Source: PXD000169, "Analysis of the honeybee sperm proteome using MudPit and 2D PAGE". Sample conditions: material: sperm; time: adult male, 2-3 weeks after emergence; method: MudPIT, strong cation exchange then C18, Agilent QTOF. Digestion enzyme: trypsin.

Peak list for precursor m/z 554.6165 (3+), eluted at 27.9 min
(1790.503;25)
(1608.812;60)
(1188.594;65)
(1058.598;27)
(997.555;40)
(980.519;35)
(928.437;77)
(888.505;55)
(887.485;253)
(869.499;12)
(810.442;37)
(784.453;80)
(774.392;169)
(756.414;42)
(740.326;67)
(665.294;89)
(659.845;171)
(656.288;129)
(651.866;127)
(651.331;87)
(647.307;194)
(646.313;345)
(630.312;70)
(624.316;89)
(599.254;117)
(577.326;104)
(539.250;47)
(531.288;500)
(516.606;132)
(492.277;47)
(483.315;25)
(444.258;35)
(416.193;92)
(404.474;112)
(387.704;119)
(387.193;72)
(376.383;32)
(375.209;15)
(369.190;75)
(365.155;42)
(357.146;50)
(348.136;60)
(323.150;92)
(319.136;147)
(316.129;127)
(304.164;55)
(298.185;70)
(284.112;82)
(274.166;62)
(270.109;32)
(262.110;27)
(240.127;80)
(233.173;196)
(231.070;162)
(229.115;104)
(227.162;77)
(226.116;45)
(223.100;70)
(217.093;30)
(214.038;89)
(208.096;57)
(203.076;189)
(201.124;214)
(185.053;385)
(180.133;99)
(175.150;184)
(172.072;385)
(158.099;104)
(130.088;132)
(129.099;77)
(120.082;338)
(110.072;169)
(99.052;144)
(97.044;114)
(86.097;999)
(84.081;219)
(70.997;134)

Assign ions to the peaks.
ion	m/z
imm. K-NH3	84.081
imm. L/I	86.097
imm. F	120.082
b2	231.070
y2	304.164
internal FNG	319.136
y6++	387.704
y7++	444.258
y8-NH3++	492.277
y4	531.288
y10-H2O++	577.326
y5	646.313
y5 iso1	647.307
y11-NH3++	651.331
y11++	659.845
y6-H2O	756.414
y6	774.392
y7-H2O	869.499
y7	887.485

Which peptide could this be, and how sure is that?
* DDLFNGIIKDLNER | 90%